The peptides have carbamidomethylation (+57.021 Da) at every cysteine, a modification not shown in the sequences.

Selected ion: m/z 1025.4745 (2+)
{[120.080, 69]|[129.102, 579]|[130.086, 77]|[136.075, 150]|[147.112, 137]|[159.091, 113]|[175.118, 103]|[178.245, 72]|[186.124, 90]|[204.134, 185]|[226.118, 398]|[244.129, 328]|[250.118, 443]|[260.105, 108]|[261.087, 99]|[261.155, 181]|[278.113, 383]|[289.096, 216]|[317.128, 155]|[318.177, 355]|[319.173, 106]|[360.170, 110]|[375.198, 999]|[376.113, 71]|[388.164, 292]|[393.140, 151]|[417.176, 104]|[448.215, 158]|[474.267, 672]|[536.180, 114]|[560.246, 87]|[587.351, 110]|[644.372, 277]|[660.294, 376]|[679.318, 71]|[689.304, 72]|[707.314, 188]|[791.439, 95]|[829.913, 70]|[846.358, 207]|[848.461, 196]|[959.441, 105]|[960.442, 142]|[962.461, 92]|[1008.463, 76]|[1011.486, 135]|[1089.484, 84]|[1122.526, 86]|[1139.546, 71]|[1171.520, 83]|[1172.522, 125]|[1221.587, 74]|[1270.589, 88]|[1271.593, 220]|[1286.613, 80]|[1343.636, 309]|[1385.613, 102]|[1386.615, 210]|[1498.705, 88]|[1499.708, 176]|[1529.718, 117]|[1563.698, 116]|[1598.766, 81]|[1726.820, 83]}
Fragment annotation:
* 120.080 = immonium F
* 129.102 = y1-H2O
* 130.086 = y1-NH3
* 136.075 = immonium Y
* 147.112 = y1
* 159.091 = immonium W
* 186.124 = y2-H2O
* 204.134 = y2
* 244.129 = y3-NH3
* 250.118 = a2
* 260.105 = b2-H2O
* 261.087 = b2-NH3
* 261.155 = y3
* 278.113 = b2
* 318.177 = y4
* 375.198 = y5
* 376.113 = b3-NH3
* 393.140 = b3
* 474.267 = y6
* 587.351 = y7
* 644.372 = y8
* 679.318 = a5
* 689.304 = b5-H2O
* 707.314 = b5
* 791.439 = y9
* 848.461 = y10
* 959.441 = y18-H2O(2+)
* 1011.486 = y11
* 1122.526 = y12-NH3
* 1139.546 = y12
* 1286.613 = y13
* 1343.636 = y14
* 1529.718 = y15
Best match: NYDKWGFQM(diox)GFGIVGGGGK
Estimated confidence: 0.90
Runners-up: -
Elemental formula: C93H132N24O27S; Calculated mass: 2048.9414 Da; Precursor mass error: -3.4 ppm; Share of listed intensity explained: 62%; Bonds covered: 17 of 18; Measured neutral mass: 2048.934 Da; Residues the ladder does not order: N1-Y2

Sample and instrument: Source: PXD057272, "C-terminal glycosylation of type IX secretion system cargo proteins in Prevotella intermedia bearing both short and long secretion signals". Taxonomy: Prevotella intermedia ATCC 25611 = DSM 20706. Conditions of this sample: strain: ATCC 25611; medium: brain-heart infusion and tryptic soy broth with hemin, vitamin K and cysteine; time: 24 h growth. The protease here was trypsin. The experiment used Orbitrap Fusion Lumos as its mass spectrometer.